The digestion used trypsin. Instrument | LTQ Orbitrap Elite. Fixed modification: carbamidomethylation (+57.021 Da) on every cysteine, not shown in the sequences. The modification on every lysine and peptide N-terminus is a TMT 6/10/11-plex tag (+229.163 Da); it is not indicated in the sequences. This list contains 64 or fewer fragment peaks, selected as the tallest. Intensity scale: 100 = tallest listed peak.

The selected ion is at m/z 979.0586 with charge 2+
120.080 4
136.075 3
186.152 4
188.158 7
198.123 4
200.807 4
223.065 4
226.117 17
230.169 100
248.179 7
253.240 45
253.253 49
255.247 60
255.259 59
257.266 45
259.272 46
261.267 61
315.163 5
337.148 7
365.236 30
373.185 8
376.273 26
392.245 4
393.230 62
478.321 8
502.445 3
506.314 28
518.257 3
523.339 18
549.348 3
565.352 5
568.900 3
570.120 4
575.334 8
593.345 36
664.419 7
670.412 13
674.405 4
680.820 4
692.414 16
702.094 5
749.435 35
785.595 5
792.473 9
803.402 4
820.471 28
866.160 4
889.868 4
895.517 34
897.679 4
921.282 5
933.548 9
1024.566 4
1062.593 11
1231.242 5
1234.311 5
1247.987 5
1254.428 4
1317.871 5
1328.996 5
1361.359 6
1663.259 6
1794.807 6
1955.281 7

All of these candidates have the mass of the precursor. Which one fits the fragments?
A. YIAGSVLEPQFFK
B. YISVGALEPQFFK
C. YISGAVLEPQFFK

Candidate B. Series b and y, matched ions: 10 for A, 13 for B and 11 for C.

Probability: 0.99
Fragment assignments:
mz,ion
376.273,y1+ +K
523.339,y2+ +F
670.412,y3+ +F
895.517,y5+ +PQ
1024.566,y6+ +E
393.230,b1+ +Y
506.314,b2+ +I
593.345,b3+ +S
692.414,b4+ +V
749.435,b5+ +G
820.471,b6+ +A
933.548,b7+ +L
1062.593,b8+ +E
575.334,b3-H2O+
674.405,b4-H2O+
365.236,a1+
478.321,a2+
565.352,a3+
664.419,a4+
792.473,a6+
315.163,internal SVGA
373.185,internal PQF
120.080,immonium F
136.075,immonium Y
230.169,cleaved tag